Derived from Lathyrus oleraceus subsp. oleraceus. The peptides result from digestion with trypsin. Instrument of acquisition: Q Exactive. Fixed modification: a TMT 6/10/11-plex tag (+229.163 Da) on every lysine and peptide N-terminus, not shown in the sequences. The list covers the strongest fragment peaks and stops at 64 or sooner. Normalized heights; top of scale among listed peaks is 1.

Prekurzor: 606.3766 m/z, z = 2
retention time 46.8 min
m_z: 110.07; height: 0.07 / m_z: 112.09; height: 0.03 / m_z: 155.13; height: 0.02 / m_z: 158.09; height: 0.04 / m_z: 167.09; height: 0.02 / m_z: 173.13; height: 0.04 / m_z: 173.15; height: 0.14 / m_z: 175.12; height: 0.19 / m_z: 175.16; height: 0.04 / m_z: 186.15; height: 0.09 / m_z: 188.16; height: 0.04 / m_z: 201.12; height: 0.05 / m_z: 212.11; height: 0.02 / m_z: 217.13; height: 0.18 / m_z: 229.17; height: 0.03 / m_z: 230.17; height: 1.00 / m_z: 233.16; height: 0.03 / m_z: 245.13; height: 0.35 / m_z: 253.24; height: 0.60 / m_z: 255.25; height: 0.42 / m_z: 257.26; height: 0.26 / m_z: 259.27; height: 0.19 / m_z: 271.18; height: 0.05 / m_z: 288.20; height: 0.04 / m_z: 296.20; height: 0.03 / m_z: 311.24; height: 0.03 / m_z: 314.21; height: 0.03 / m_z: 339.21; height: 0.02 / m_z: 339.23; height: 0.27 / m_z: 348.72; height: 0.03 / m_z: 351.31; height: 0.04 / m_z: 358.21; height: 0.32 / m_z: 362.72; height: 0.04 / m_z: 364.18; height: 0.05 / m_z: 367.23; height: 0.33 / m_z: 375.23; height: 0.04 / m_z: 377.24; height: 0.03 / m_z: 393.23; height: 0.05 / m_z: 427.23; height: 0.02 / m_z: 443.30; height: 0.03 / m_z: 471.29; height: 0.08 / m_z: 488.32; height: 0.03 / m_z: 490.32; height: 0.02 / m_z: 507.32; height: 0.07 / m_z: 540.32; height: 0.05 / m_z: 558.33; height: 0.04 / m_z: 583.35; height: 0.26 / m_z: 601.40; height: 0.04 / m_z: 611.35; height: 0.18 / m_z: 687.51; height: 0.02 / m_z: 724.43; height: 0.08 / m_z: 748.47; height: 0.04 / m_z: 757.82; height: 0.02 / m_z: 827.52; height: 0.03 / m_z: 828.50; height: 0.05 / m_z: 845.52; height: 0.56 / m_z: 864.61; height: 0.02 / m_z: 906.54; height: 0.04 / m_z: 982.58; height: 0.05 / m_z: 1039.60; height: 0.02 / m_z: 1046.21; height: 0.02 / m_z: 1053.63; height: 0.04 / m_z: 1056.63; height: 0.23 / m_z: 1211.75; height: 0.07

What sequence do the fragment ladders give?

Precursor m/z = 606.3766, charge = 2+, neutral mass = 1210.739 Da.

Take water plus a proton (19.018) as the start and read the y series from the C-terminus:
y1 175.12: +156.10 = R
y2 288.20: +113.08 = L/I
y3 375.23: +87.03 = S
y4 488.32: +113.09 = L/I
y5 601.40: +113.08 = L/I
y6 748.47: +147.07 = F
y7 845.52: +97.05 = P
Final y -> MH+: 366.23 = H with the terminal +229.16

For the b series, read from the N-terminus and start from a proton (1.007):
b1 367.23: +366.22 = H with the terminal +229.16
b3 611.35: +244.12 = a gap, perhaps F + P, or L/I + M
b4 724.43: +113.08 = L/I

Match: HPFILSIR, calculated mass 1210.739 Da. The ladders do not distinguish L from I.

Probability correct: 99%
Explained peaks: y1 175.12; y2 288.20; y3 375.23; y4 488.32; y5 601.40; y6 748.47; y7 845.52; b1 367.23; b3 611.35; b4 724.43; b4++ 362.72; y1-NH3 158.09; y2-NH3 271.18; y3-NH3 358.21; y4-NH3 471.29; y7-H2O 827.52; y7-NH3 828.50; b6-H2O 906.54; a1 339.23; a3 583.35; parent 1211.75; int ILS-H2O 296.20; int ILS 314.21; int PFILS 558.33; immonium H 110.07; immonium R-NH3 112.09; cleaved tag 230.17